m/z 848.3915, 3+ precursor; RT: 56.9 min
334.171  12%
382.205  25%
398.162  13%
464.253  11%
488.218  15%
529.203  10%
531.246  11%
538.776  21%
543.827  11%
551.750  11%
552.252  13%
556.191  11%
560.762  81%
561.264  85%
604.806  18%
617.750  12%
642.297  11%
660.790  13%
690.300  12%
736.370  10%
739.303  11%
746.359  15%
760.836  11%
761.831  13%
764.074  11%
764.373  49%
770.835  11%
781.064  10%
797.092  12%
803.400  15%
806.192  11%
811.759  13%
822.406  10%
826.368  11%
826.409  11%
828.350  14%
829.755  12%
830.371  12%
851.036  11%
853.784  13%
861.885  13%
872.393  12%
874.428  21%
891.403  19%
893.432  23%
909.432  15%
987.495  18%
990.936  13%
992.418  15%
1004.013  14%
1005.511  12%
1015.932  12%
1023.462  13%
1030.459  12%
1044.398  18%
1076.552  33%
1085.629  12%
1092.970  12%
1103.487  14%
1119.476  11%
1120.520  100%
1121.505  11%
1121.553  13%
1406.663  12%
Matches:
1. LTSGEYIGALAMSEPNSGSDVVSMK (prob. 90%)
Mods: none; Formula: C107H175N27O40S2; Intensity explained: 53%; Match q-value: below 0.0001
Fragment assignments: y(11) 1120.520, y(11)²⁺ 13C 561.264, y(11)²⁺ 560.762, b(7) 764.373, b(11) 1076.552, b(9)-H2O 874.428, y(9)-H2O 891.403, b(10)-H2O 987.495, y(9) 909.432, b(7)-H2O 746.359, b(8)-H2O 803.400, y(11)-NH3 1103.487, y(11)-NH3²⁺ 552.252, y(17)²⁺ 861.885, y(10) 1023.462, internal-YIG 334.171, b(10) 1005.511, y(22)²⁺ 1121.505, y(11)-H2O²⁺ 551.750, y(16)²⁺ 826.368, y(4) 464.253, y(15)-H2O²⁺ 760.836, y(8) 822.406

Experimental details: Sample details: organism: Macaca fascicularis; material: sperm. Digest: trypsin. Data were collected on timsTOF Pro.